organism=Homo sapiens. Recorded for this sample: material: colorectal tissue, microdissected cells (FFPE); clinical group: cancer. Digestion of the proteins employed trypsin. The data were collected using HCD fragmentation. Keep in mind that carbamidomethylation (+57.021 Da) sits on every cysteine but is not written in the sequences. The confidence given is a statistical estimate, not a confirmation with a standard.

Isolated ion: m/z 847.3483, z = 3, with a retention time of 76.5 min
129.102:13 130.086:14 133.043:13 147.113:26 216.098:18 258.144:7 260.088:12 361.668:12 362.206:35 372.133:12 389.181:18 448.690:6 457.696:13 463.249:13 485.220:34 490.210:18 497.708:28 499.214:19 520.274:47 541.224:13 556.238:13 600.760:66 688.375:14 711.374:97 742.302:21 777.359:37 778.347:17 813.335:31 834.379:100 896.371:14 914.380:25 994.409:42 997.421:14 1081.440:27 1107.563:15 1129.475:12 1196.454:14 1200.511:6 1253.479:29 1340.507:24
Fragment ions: 147.113 [y1] | 362.206 [y3] | 463.249 [y4] | 520.274 [y5] | 777.359 [y7] | 389.181 [y7 2+] | 834.379 [y8] | 994.409 [y9] | 497.708 [y9 2+] | 1081.440 [y10] | 541.224 [y10 2+] | 1196.454 [y11] | 1253.479 [y12] | 1340.507 [y13] | 485.220 [b4] | 742.302 [b6] | 813.335 [b7] | 914.380 [b8] | 1129.475 [b10] | 1200.511 [b11] | 129.102 [y1-H2O] | 130.086 [y1-NH3] | 258.144 [y2-NH3] | 896.371 [b8-H2O] | 997.421 [b9-H2O] | 216.098 [int. TN] | 260.088 [int. SGN[Deamidated]] | 372.133 [int. PCN] | 133.043 [imm(C(cam))]
Call: LPCNPCATTNASGN[Deamidated]SCGPCGTSQK
Match confidence: 0.99
Modified residues: deamidation on N14 | Molecular formula: C97H158N32O40S4 | Theoretical neutral mass: 2539.0196 Da | Precursor error: +1.4 ppm | Cleavages seen: 16 of 23 | From protein: Keratin, type I cuticular Ha4 (KRT34, O76011) | Position in protein: 367-390 | Protein's organism: Homo sapiens | Observed mass: 2539.023 Da | Stretches of unproven order: L1-N4, P5-C6, T9-N10, P18-C19, S22-Q23